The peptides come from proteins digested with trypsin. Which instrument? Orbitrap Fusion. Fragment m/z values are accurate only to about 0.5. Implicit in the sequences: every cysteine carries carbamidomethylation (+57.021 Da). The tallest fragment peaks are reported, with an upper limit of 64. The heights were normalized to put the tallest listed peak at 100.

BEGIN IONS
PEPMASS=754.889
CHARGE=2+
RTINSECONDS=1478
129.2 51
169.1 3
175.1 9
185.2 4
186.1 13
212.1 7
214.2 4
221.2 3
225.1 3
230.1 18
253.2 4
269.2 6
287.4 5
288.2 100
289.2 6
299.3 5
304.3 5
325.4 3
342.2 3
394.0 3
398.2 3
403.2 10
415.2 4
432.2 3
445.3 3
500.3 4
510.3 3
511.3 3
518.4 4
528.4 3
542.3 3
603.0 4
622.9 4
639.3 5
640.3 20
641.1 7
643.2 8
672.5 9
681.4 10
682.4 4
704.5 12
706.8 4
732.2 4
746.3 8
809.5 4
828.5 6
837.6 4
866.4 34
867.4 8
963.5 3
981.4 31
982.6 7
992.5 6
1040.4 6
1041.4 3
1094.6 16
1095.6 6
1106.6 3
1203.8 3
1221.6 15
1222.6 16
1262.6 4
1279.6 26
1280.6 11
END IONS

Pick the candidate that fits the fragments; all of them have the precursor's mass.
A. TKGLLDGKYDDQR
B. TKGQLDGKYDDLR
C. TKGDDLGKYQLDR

Candidate B: TKGQLDGKYDDLR.

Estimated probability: 99%
Interpreted peaks: 175.1 y1, 288.2 y2, 403.2 y3, 518.4 y4, 681.4 y5, 809.5 y6, 866.4 y7, 981.4 y8, 1094.6 y9, 1222.6 y10, 1279.6 y11, 640.3 y11++, 704.5 y12++, 230.1 b2, 415.2 b4, 528.4 b5, 643.2 b6, 828.5 b8, 1106.6 b10, 1221.6 b11, 963.5 y8-H2O, 1262.6 y11-NH3, 212.1 b2-H2O, 269.2 b3-H2O, 398.2 b4-NH3, 510.3 b5-H2O, 867.4 y7 isotope, 982.6 y8 isotope, 1095.6 y9 isotope, 1280.6 y11 isotope